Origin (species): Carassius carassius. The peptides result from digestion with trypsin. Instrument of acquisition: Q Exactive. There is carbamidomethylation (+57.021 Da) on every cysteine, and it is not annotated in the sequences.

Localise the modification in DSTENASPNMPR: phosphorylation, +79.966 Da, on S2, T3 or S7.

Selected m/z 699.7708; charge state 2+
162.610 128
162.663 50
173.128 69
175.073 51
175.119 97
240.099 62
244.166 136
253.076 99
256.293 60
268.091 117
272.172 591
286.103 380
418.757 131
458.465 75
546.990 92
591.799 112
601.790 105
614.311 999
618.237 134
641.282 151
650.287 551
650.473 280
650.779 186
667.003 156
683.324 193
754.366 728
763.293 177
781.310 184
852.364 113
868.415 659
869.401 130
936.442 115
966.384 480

The modified residue is S7: DSTENAS[Phospho]PNMPR. Compatible with b6 at 618.237, y6 at 781.310 and y8 at 966.384: S7. Not compatible: T3. b6 at 618.237, y6 at 781.310 and y8 at 966.384 can be matched with the modification on S7, but not with it on S2.

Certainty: confident
Peak annotations: y5 at 614.311; y7-H3PO4 at 754.366; y8-H3PO4 at 868.415; y2 at 272.172; y8 at 966.384; b3-H2O at 286.103; y6-H3PO4 at 683.324; p-H3PO4++ at 650.779; y6 at 781.310; y6-H2O at 763.293; b6 at 618.237; y1 at 175.119; a2 at 175.073